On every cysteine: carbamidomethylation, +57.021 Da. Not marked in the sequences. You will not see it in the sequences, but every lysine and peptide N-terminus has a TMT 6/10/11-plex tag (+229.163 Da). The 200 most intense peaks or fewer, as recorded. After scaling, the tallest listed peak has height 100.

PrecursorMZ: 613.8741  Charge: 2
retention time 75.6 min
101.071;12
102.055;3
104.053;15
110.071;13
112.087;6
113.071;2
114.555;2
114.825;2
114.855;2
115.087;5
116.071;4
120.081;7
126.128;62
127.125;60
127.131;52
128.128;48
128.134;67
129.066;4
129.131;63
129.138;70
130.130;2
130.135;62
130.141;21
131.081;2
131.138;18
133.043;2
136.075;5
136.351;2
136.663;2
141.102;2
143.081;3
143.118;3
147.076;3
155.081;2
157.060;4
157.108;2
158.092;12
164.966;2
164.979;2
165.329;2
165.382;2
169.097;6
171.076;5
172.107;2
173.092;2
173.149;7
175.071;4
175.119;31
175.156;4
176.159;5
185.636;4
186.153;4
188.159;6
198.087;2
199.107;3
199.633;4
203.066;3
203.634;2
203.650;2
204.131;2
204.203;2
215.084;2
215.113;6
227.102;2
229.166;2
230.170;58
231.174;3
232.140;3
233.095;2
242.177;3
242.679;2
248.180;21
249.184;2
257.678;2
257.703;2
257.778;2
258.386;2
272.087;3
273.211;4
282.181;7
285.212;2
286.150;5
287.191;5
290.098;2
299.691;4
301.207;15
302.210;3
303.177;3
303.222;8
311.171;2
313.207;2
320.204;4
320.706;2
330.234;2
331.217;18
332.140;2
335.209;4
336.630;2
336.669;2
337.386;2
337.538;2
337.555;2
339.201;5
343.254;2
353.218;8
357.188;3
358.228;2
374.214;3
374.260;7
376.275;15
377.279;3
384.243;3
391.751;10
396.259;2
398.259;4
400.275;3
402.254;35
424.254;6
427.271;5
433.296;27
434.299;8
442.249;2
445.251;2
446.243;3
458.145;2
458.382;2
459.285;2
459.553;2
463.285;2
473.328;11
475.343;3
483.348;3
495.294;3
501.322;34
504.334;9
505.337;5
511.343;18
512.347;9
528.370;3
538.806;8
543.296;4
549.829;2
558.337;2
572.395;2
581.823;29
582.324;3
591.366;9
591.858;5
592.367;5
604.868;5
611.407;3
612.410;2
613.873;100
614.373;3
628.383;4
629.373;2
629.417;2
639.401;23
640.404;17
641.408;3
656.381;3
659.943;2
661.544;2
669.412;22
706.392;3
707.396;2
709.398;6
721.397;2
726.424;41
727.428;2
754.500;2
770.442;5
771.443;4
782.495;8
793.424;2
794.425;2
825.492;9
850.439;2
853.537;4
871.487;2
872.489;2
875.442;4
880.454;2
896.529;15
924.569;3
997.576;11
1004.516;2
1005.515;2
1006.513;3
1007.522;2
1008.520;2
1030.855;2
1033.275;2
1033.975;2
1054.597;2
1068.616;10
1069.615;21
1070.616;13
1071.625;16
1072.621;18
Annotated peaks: immonium R-17 = 112.087, reporter ion = 126.128, reporter ion = 127.125, reporter ion = 127.131, reporter ion = 128.128, reporter ion = 128.134, reporter ion = 129.131, reporter ion = 129.138, reporter ion = 130.130, reporter ion = 130.135, reporter ion = 130.141, reporter ion = 131.138, y1-18 = 157.108, y1-17 = 158.092, y1 = 175.119, y2-17 = 215.113, whole tag = 230.170, whole tag iso1 = 231.174, y2 = 232.140, int. PAL = 282.181, y3-17 = 286.150, y3 = 303.177, a1 = 303.222, b1 = 331.217, int. AVPA = 339.201, int. PALA = 353.218, y4-17 = 357.188, y4 = 374.214, a2 = 374.260, b2-18 = 384.243, b2 = 402.254, int. PALAA = 424.254, y5 = 445.251, a3 = 473.328, int. PALAAA = 495.294, b3 = 501.322, y6 = 558.337, prec-18^2 = 604.868, prec^2 = 613.873, prec^2 iso1 = 614.373, y7 = 629.373, b5 = 669.412, y8-17 = 709.398, y8 = 726.424, y8 iso1 = 727.428, a6 = 754.500, b6 = 782.495, y9 = 825.492, b7 = 853.537, y10 = 896.529, b8 = 924.569
Putative peptide: TAVPALAAAGR 99%
Molecular formula: C51[13C]4H96N15[15N]O15 | Intensity explained: 60% | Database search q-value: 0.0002 | Source protein: Protein Shroom1 (Shroom1, Q5SX79) | Protein's organism: Mus musculus | Precursor neutral mass: 1225.734 Da | Order not shown by the fragments: none
Probable co-eluting peptide: APLQMTSSSDSAGK, charge 3, m/z 613.33; its peaks: y1 = 376.275, b2 = 398.259, y2 = 433.296, y3 = 504.334, b3 = 511.343, y4 = 591.366, b4 = 639.401, y5 = 706.392, b5 = 770.442, y6 = 793.424, b6 = 871.487, y7 = 880.454

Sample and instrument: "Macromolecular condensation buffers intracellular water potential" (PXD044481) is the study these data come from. The material is from Mus musculus. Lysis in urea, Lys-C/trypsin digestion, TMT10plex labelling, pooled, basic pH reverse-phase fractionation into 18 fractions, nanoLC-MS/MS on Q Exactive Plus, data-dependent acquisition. Proteins were cut into peptides with trypsin. Tandem mass spectra were obtained by HCD.